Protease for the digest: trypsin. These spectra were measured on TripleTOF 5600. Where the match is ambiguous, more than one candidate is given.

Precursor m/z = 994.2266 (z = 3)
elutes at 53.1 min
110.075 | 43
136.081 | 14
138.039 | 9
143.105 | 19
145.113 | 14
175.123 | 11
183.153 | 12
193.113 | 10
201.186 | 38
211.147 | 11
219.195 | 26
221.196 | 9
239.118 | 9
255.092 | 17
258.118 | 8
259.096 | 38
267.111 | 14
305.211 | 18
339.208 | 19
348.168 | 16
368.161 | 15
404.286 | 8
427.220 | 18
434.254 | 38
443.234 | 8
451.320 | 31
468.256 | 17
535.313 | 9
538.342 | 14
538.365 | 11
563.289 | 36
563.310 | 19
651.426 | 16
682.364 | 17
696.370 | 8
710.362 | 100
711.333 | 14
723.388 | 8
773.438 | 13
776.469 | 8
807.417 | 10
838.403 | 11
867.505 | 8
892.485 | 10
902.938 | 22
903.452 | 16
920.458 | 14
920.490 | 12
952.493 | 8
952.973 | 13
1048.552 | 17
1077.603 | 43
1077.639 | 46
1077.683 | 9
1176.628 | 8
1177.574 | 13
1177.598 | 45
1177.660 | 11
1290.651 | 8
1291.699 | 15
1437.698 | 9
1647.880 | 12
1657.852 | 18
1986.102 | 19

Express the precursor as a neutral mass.
First m/z − 1.00728, then × 3: 2979.658 Da.

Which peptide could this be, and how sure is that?
[iTRAQ8plex]-EEFPLQELFTHEVPLTDISK[iTRAQ8plex]
Confidence in the match: very high, 99%

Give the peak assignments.
b3: 710.362
y7: 1077.639
b7: 1177.598
b1: 434.254
b2: 563.289
y1: 451.320
b12²⁺: 902.938
int PLTD: 427.220
tag ion: 305.211
b11-H2O: 1657.852
b6: 1048.552
a3: 682.364
y3: 651.426
y2: 538.342
b5: 920.490
b4: 807.417
a2: 535.313
b13²⁺: 952.493
y5: 867.505

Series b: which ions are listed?
b1, b2, b3, b4, b5, b6, b7, b12 and b13.

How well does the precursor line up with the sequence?
Calculation gives m/z 994.2091, hence an error of +17.6 ppm.